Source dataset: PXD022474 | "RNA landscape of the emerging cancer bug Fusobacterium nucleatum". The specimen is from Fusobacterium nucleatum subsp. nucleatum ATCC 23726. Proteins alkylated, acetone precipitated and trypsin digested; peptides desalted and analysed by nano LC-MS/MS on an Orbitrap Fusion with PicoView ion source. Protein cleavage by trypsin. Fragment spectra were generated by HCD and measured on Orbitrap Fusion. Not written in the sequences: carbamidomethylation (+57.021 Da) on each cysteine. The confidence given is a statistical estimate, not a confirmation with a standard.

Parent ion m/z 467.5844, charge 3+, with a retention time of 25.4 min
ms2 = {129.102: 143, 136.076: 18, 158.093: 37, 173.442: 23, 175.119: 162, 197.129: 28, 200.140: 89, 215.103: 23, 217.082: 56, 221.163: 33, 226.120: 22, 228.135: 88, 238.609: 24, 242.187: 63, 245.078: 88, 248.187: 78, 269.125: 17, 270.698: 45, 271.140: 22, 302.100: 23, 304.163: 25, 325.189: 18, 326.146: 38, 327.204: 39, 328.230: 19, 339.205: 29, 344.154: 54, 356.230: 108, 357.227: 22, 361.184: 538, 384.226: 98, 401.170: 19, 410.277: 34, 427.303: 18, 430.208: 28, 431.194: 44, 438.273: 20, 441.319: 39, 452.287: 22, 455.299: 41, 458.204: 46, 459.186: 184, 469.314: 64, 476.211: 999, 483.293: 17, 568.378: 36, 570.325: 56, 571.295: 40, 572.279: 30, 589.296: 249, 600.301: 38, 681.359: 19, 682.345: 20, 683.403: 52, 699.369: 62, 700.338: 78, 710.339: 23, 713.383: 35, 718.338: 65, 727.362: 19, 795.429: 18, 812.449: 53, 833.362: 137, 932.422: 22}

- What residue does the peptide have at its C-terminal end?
  Arginine [R].

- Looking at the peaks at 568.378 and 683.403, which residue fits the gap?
  A difference of 115.025 is observed; it matches aspartate (D), residue mass 115.027.

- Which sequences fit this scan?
  IKNIVDELN(+0.98)GER
Est. probability: 0.98
Alternatives: none found

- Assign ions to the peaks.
  - y1-NH3, 158.093
- y1, 175.119
- internal-NI-CO, 200.140
- internal-VD, 215.103
- internal-DE-CO, 217.082
- internal-NI, 228.135
- y4^2, 238.609
- b2, 242.187
- internal-DE, 245.078
- internal-N(+0.98)GE, 302.100
- y2, 304.163
- internal-NIV, 327.204
- b3-NH3, 339.205
- y3-NH3, 344.154
- b3, 356.230
- y3, 361.184
- a4, 441.319
- b4-NH3, 452.287
- internal-KNIV, 455.299
- y4-H2O, 458.204
- y4-NH3, 459.186
- b4, 469.314
- y4, 476.211
- b5, 568.378
- y5, 589.296
- b6, 683.403
- y6, 718.338
- b7-NH3, 795.429
- b7, 812.449
- y7, 833.362

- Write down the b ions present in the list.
  b2, b3, b4, b5, b6 and b7.